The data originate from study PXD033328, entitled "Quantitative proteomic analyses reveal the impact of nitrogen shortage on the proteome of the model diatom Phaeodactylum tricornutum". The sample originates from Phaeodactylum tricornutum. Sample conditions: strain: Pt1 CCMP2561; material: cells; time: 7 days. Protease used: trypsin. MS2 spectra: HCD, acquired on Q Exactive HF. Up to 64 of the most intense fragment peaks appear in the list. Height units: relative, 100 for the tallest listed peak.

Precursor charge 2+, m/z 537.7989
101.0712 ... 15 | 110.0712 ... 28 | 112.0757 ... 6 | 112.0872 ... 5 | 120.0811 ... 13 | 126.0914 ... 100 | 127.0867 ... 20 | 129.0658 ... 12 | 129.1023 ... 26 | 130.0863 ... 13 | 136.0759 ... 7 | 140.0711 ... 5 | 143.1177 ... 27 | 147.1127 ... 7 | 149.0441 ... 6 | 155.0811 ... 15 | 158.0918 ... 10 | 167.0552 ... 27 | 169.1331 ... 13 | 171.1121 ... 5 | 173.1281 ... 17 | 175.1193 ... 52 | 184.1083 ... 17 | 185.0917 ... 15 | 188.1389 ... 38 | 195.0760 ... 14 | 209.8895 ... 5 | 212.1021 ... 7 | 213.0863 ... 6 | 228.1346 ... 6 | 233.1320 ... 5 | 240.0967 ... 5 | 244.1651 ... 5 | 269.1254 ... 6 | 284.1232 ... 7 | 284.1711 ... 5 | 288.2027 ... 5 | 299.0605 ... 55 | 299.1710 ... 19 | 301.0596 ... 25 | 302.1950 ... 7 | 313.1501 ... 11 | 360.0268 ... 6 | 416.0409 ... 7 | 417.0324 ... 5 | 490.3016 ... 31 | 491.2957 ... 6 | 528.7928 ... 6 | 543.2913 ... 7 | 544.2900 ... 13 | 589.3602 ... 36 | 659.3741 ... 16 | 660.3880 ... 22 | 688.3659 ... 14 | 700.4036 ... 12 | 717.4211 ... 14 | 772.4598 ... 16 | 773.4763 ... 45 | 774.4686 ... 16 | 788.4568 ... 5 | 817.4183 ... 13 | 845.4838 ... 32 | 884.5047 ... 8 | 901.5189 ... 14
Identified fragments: 175.1193 is y1 +R, 288.2027 is y2 +L, 490.3016 is y4 +TT, 589.3602 is y5 +V, 717.4211 is y6 +Q, 788.4568 is y7 +A, 845.4838 is y8 +G, 158.0918 is y1-NH3, 700.4036 is y6-NH3, 212.1021 is b2-H2O, 213.0863 is b2-NH3, 269.1254 is b3-H2O, 101.0712 is a1, 528.7928 is p-H2O^2+, 299.1710 is AQV internal, 112.0872 is imm. R-NH3
Best hit: QTGAQVTTLR [99%]
PTMs: none | Theoretical neutral mass: 1073.5829 Da | Cleavages seen: 7 of 9 | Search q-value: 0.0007 | Protein: p-aminobenzoic acid synthase (PTTT1_LOCUS668, A0A8J9WYB4) | Location: 668-677 | Organism: Phaeodactylum tricornutum | Order not fixed by the main ion series: Q1-T2